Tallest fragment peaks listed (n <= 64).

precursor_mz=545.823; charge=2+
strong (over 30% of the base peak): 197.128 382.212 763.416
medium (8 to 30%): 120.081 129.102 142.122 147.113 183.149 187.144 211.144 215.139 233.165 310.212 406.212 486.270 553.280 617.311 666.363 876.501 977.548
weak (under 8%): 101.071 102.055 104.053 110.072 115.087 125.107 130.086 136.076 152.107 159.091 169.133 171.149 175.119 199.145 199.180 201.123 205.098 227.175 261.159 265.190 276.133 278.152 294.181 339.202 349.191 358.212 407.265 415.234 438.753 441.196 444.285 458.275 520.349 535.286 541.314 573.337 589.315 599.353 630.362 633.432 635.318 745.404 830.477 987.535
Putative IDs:
1) LTLPLFGAMK [99%]
Backbone bonds with an ion: 9 of 9 | Species: Homo sapiens | Observed mass: 1089.631 Da
Ions assigned: y1 +K (147.113) | y2 +M (278.152) | y3 +A (349.191) | y4 +G (406.212) | y5 +F (553.280) | y6 +L (666.363) | y7 +P (763.416) | y7^2 (382.212) | y8 +L (876.501) | y8^2 (438.753) | y9 +T (977.548) | b2 +LT (215.139) | y1-18 (129.102) | y1-17 (130.086) | b2-18 (197.128) | b3-18 (310.212) | b4-18 (407.265) | b5-18 (520.349) | a2 (187.144) | internal LP-28 (183.149) | internal FG (205.098) | internal LP (211.144) | internal LF-28 (233.165) | internal LF (261.159) | internal FGA (276.133) | internal PLF (358.212) | internal PLFG (415.234) | internal PLFGA (486.270) | internal PLFGAM (617.311) | imm(M) (104.053) | imm(F) (120.081)

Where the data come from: The sample is from Homo sapiens. Experimental condition: material: cell line; strain: SNU119. Cleaved with trypsin. Frag. method: HCD.